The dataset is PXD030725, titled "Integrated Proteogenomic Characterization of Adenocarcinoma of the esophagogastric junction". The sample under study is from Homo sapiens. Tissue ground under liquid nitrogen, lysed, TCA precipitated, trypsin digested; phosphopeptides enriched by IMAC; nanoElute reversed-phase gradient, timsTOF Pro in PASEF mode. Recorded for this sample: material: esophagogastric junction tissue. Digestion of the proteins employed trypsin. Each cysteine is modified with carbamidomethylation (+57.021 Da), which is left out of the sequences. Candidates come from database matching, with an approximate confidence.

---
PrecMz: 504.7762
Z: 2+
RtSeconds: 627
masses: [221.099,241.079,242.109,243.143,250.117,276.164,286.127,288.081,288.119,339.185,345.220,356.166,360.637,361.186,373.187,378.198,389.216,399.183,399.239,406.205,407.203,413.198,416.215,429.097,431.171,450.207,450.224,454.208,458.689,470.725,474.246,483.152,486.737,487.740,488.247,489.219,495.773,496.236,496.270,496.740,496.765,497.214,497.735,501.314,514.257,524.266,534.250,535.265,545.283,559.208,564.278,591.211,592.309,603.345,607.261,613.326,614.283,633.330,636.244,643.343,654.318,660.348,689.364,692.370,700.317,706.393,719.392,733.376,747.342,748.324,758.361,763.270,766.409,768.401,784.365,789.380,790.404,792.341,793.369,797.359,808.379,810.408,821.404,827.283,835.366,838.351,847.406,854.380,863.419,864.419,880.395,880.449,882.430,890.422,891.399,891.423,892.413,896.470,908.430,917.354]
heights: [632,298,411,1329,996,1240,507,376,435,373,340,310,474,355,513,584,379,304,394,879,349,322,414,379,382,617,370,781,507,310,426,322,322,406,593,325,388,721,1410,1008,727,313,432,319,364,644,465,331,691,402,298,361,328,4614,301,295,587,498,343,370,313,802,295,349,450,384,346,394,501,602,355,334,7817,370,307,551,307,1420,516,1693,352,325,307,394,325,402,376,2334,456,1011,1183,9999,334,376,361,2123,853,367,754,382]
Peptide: KNYVEVTR
Reliability: 0.80
Observed mass: 1007.538 Da
Matched peaks: 276.164 (y2), 603.345 (y5), 766.409 (y6), 880.449 (y7), 243.143 (b2), 406.205 (b3), 733.376 (b6), 863.419 (y7-NH3), 488.247 (b4-NH3), 495.773 (parent-H2O++), 496.270 (parent-NH3++)